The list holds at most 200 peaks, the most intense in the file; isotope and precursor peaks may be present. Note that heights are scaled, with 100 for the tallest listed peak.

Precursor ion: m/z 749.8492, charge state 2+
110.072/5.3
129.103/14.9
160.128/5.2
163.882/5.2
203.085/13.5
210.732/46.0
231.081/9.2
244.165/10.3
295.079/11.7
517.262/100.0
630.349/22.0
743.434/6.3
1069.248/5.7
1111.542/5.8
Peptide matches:
1. M[+15.9949]M[+15.9949]GEGFAIIPSEGK	90%
Elemental formula: C64H103N15O22S2 | Theoretical neutral mass: 1497.6844 Da | Explained intensity: 63% | Backbone bonds with an ion: 4 of 13 | From protein: PTS system glucosamine-specific EIICBA component (gamP, P39816) | Location: 522-535 | Taxon: Bacillus subtilis | Order not fixed by the main ion series: G3-A7, P10-K14
Assigned peaks: y5 = 517.262, y6 = 630.349, y1-18 = 129.103, b2 = 295.079, b2-64 = 231.081, y7 = 743.434

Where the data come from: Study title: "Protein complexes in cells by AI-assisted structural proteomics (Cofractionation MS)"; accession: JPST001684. Sample species: Bacillus subtilis subsp. subtilis str. 168. The sample: strain: 168. For digestion, trypsin was used. Spectra from Q Exactive.